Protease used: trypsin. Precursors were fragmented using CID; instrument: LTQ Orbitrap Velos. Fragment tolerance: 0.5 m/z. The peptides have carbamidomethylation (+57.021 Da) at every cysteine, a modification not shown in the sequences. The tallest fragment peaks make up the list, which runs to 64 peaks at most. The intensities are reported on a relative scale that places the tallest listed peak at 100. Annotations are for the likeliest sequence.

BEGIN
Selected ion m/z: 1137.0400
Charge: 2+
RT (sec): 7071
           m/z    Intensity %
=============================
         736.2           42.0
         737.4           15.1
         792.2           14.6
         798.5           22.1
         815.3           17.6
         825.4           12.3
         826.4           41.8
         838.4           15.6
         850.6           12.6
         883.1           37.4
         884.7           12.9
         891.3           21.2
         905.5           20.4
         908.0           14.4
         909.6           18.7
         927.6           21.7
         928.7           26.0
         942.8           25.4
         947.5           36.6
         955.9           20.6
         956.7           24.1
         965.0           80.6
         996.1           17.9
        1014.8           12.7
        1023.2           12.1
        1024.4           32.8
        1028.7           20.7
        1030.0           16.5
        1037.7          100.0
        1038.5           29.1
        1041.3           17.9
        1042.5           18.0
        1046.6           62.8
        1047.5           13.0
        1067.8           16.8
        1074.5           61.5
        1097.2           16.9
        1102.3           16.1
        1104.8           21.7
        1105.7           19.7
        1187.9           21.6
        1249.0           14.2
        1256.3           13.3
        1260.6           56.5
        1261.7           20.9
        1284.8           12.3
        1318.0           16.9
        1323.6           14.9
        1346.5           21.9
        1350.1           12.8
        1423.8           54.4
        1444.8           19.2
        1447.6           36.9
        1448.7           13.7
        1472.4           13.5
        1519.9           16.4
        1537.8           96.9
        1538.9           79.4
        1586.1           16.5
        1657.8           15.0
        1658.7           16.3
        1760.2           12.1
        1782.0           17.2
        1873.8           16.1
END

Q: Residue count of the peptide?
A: It has 18 residues.

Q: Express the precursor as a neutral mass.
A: 2272.065 Da [(m/z − 1.00728) × 2].

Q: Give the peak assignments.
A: 736.2 [y5], 1346.5 [y10], 1447.6 [y11 +T], 1657.8 [y13 +PI], 826.4 [b7], 927.6 [b8 +T], 1074.5 [b9 +F], 1260.6 [b11 +AD], 1423.8 [b12 +Y], 1537.8 [b13 +N], 965.0 [b16(2+) +PFF], 798.5 [a7], 1046.6 [b17(2+) or a9], 737.4 [y5 13C], 1261.7 [b11 13C], 1448.7 [y11 13C], 1538.9 [b13 13C], 1658.7 [y13 13C]

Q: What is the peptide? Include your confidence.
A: RLMNTPITFADYNPFFYY
ID confidence: confident, 99%

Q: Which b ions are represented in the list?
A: b7, b8, b9, b11, b12, b13 and b16.

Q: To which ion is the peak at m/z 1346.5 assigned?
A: The peak at m/z 1346.5 comes from y10, that is, the last 10 residues (FADYNPFFYY), charge 1+.

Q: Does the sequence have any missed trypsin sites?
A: 1 missed: after R1.